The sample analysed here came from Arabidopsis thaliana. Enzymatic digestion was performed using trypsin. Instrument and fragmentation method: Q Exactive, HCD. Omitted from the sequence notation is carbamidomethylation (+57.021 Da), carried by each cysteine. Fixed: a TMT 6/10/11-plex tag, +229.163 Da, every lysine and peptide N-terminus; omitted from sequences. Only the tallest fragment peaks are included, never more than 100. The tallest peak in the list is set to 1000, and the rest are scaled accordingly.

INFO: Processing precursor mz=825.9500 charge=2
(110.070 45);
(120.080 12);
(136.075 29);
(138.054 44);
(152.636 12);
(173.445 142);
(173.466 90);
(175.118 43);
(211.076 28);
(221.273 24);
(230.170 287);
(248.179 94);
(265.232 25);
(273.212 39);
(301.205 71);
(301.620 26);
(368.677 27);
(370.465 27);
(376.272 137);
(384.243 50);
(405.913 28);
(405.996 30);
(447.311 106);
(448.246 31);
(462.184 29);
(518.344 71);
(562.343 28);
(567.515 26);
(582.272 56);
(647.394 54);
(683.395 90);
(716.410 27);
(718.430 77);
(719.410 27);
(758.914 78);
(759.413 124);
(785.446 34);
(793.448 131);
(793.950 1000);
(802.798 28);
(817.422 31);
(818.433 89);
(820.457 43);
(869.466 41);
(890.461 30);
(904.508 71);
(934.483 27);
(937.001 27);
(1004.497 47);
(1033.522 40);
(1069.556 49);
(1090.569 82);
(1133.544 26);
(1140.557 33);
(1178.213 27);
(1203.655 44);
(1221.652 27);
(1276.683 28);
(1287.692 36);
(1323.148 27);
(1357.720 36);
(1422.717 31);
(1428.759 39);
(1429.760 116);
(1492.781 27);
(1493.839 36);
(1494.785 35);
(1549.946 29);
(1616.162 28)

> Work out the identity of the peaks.
230.170 (cleaved tag) | 273.212 (a1) | 301.205 (b1) | 376.272 (y1) | 384.243 (b2-CH4SO) | 447.311 (y2) | 448.246 (b2) | 518.344 (y3) | 647.394 (y4) | 718.430 (y5) | 793.950 (parent-CH4SO(2+)) | 817.422 (parent-NH3(2+)) | 869.466 (b6-CH4SO) | 904.508 (y6) | 1004.497 (b7) | 1090.569 (y8) | 1133.544 (b8) | 1203.655 (y9)

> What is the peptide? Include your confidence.
AM(ox)LGEWAEAAK (99%)

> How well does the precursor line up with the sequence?
The error is +0.1 ppm relative to the theoretical m/z of 825.9499.

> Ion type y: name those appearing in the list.
y1, y2, y3, y4, y5, y6, y8 and y9.

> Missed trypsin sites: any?
No missed sites.

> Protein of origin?
FAM10 family protein At4g22670 (At4g22670, Q93YR3), residues 202 to 212; number of other genes with the same peptide: 1.